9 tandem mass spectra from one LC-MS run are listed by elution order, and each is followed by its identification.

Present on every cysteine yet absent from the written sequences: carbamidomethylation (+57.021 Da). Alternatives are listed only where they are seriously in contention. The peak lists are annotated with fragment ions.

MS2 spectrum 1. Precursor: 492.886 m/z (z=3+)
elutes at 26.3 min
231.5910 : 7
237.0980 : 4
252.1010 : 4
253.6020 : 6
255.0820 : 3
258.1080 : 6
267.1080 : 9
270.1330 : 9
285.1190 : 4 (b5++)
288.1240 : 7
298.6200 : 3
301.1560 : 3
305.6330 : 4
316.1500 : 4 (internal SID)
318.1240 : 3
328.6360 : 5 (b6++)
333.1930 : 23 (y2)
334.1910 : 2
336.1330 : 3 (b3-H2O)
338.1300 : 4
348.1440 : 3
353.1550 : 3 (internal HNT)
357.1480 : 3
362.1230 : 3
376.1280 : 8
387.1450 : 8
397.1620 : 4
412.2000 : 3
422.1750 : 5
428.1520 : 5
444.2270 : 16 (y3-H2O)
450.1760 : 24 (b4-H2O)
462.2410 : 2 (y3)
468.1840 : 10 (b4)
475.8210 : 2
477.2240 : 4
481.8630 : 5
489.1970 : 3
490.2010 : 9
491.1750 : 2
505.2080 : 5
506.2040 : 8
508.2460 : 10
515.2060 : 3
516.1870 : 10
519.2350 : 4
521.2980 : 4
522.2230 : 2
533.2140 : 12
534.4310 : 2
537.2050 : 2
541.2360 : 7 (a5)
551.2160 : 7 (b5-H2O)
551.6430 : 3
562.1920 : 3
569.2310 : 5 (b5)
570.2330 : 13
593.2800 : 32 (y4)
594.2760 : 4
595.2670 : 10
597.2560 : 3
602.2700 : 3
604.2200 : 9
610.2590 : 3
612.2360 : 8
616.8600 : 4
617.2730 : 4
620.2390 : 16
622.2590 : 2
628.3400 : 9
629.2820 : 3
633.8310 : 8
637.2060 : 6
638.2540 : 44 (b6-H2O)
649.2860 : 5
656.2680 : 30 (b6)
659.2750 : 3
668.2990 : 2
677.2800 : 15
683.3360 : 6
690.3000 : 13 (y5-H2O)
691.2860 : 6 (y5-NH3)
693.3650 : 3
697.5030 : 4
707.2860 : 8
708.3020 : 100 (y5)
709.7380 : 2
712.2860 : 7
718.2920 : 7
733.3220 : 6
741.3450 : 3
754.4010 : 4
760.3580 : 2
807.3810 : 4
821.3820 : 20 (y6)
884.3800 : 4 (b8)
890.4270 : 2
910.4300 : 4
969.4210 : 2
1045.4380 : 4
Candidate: ESHNTSIDMEWK - 99%

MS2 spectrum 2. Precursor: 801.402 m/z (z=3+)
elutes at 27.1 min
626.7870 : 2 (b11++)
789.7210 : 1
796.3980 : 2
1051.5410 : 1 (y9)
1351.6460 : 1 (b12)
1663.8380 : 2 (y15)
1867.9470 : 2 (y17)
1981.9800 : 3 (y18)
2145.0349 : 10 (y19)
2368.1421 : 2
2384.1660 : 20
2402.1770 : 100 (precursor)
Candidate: EKYNGFYVGGHVGADKYELQK - 90%

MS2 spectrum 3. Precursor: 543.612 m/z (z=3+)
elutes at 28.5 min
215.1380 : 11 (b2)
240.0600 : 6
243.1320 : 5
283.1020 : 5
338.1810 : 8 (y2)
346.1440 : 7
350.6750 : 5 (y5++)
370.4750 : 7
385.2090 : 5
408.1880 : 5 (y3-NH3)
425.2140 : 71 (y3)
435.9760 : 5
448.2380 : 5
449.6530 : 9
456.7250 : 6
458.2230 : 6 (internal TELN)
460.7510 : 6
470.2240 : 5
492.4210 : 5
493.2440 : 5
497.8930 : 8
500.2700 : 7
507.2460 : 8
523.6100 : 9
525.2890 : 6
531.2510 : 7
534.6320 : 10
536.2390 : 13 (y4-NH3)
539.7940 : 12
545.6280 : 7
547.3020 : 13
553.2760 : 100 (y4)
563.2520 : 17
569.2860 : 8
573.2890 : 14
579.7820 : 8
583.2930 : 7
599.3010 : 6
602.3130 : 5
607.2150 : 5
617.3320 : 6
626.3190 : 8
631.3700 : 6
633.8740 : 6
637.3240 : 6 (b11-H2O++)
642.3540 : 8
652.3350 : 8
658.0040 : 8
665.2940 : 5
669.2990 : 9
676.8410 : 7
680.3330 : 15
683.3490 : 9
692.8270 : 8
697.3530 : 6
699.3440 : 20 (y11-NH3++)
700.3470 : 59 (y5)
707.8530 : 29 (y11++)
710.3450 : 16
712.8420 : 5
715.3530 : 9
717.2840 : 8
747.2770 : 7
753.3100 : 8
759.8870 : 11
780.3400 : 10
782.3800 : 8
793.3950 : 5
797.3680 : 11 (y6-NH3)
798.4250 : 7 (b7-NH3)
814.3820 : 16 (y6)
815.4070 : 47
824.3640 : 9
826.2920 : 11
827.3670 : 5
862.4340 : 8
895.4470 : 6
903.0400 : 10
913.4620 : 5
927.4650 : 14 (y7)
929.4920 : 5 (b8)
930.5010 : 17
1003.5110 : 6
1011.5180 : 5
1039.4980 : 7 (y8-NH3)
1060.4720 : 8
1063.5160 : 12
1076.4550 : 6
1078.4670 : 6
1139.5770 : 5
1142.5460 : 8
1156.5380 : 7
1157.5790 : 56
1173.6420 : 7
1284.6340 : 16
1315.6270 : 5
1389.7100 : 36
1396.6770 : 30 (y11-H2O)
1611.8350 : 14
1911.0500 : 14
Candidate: TIEKTELNFQSYR - 99%

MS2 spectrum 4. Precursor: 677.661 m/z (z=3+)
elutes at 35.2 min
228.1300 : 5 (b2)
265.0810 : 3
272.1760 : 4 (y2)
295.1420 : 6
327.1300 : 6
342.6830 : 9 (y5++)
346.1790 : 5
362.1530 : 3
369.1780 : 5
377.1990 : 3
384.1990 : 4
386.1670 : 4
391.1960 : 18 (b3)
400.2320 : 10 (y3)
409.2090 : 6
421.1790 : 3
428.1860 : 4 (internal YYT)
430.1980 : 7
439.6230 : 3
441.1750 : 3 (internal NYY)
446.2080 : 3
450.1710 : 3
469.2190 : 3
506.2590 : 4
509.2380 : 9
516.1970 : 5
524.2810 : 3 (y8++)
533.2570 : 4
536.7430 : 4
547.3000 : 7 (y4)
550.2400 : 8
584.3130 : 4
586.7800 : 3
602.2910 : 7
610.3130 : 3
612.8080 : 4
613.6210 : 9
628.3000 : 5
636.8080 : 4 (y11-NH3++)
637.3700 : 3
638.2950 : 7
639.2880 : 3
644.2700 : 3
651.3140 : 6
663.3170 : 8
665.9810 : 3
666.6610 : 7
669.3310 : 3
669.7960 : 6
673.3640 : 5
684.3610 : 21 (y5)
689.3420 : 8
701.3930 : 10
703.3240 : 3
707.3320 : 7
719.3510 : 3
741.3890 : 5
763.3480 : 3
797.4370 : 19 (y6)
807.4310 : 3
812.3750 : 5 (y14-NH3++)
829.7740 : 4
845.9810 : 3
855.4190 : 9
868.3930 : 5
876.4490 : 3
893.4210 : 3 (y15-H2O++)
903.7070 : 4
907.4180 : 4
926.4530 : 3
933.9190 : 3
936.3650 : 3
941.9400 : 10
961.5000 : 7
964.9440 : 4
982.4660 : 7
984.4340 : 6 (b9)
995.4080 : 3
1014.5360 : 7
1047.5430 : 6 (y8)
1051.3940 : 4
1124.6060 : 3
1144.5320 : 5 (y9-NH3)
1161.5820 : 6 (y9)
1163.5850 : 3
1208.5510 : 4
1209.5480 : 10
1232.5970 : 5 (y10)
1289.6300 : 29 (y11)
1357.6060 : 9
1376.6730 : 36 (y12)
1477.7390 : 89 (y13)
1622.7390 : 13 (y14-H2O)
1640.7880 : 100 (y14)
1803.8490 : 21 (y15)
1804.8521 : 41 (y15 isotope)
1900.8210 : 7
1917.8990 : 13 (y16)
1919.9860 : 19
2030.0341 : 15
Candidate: INYYTSGANSYLHFQPR - 99%

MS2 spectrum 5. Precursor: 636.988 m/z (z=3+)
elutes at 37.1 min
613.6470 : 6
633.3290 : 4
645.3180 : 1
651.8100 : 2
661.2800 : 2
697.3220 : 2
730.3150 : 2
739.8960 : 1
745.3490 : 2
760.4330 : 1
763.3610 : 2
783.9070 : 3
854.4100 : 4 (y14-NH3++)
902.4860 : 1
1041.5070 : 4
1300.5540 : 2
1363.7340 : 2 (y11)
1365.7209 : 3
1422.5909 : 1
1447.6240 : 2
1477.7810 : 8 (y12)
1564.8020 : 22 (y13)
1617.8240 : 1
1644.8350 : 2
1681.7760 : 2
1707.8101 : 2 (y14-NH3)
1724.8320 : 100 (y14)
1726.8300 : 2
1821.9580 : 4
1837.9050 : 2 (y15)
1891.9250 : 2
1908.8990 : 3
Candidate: ALCSNVIREEENSFLK - 90%

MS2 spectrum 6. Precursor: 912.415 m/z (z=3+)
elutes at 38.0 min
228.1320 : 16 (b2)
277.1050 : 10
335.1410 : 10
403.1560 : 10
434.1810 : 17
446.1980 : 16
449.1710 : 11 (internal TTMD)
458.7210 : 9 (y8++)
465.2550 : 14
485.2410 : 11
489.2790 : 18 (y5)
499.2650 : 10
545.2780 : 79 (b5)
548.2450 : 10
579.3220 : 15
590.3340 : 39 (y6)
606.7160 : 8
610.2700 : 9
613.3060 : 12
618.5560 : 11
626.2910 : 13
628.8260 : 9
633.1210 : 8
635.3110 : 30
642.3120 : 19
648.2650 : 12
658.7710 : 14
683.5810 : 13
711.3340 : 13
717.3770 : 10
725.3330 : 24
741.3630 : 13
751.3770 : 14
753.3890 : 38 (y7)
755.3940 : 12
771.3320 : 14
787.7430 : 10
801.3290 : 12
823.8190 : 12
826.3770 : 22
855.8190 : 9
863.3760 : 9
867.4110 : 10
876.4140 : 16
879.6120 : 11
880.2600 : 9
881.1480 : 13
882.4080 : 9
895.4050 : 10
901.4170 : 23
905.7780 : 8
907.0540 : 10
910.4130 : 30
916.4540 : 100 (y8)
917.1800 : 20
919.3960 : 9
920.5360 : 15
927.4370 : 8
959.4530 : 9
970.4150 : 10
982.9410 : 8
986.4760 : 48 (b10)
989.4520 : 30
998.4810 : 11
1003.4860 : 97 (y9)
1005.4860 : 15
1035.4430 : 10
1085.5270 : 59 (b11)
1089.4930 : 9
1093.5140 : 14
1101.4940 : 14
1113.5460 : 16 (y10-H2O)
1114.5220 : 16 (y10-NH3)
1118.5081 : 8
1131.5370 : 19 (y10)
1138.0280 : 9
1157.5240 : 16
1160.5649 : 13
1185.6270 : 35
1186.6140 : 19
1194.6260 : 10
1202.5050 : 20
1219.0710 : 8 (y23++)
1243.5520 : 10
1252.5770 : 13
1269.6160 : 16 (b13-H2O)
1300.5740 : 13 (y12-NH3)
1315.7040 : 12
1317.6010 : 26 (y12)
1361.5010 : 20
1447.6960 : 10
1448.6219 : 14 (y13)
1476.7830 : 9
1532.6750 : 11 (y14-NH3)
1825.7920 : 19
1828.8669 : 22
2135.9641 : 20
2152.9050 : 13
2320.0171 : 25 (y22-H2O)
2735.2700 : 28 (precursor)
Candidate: INAVM[+15.9949]PDGTAVTTMDAQSYYTTVGGR - 90%

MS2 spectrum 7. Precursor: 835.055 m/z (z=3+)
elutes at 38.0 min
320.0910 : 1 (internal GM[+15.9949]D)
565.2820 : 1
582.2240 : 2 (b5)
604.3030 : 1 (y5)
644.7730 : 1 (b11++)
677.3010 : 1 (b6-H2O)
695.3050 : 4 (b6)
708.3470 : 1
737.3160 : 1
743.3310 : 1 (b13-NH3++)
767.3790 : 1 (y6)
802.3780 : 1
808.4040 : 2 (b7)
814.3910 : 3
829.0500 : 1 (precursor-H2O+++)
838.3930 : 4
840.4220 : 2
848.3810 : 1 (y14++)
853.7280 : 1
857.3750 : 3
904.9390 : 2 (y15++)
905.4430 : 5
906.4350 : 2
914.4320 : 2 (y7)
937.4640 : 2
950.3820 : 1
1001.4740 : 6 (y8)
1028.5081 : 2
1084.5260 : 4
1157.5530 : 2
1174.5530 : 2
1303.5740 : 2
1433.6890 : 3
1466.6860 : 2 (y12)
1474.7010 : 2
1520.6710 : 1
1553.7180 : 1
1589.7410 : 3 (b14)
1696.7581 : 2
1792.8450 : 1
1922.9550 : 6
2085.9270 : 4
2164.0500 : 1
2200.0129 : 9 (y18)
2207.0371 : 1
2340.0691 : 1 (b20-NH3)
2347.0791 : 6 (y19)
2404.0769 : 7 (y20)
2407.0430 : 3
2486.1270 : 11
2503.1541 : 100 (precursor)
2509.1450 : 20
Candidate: VGM[+15.9949]DYLINDHNTLSFYTNQNK - 99%

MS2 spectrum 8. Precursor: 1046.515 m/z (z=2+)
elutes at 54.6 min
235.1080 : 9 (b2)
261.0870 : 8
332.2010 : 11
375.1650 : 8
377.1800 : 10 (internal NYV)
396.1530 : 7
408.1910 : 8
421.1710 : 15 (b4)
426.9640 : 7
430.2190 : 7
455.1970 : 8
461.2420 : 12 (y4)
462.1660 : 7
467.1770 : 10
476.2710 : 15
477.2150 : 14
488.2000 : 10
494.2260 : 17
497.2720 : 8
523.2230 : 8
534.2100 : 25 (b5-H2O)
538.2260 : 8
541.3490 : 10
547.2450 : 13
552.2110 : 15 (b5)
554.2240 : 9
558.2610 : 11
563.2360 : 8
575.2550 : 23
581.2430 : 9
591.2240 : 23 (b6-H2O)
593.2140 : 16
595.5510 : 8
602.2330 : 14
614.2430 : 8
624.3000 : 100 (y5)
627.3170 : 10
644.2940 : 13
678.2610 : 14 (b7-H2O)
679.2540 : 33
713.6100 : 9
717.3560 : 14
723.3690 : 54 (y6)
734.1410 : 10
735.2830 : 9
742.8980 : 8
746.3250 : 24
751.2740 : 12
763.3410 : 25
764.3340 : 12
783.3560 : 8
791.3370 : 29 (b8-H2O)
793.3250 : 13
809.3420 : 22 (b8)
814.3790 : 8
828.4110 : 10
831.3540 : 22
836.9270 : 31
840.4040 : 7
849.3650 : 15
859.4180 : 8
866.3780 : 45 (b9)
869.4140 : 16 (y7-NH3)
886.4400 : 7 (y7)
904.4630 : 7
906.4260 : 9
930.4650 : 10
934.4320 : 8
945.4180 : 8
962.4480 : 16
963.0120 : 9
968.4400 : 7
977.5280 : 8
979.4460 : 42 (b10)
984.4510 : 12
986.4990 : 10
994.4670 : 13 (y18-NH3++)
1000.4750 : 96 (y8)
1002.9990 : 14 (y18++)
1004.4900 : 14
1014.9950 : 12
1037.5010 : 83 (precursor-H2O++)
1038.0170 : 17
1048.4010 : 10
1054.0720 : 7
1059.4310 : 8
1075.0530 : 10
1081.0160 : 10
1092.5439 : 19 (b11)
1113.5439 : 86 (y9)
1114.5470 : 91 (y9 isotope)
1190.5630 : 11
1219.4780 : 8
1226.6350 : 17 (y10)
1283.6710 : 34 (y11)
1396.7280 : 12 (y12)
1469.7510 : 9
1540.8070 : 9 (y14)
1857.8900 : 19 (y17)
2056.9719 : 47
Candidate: SFGEMGSLGIINYVYENAK - 99%

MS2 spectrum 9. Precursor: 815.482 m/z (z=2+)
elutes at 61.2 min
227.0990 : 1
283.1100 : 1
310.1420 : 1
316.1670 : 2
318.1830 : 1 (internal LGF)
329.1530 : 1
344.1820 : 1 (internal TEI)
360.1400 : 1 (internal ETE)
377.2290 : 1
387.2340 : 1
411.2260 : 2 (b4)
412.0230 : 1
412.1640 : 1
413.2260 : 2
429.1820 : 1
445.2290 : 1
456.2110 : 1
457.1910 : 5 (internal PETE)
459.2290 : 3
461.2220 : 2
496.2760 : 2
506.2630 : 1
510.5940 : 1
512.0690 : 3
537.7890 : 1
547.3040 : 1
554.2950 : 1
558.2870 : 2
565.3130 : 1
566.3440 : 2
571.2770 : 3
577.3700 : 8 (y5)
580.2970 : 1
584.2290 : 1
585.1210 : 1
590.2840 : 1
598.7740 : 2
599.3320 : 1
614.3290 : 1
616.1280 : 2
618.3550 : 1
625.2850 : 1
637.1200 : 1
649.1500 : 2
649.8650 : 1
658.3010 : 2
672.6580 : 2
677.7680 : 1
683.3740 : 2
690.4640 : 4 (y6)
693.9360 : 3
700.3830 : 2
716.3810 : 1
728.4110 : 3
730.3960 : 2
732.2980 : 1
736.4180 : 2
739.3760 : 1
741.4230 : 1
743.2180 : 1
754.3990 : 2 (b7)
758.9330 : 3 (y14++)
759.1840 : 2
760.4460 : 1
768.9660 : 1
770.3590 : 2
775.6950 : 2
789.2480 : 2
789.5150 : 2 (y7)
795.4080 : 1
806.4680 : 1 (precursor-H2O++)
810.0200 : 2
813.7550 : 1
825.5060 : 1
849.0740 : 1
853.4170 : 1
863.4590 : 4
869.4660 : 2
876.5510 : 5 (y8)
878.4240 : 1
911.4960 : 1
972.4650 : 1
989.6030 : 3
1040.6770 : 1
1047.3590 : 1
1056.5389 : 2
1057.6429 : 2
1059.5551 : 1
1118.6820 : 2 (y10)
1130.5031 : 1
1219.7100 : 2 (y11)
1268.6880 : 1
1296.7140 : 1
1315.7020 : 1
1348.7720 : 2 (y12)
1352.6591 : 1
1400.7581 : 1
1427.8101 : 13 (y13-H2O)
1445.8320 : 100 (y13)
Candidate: IAPETEISVLGFILK - 99%

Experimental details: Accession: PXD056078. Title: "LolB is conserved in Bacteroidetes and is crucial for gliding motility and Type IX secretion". The biological source of the sample is Flavobacterium johnsoniae. Peptides were generated by digestion with trypsin. Spectra were acquired on timsTOF Pro.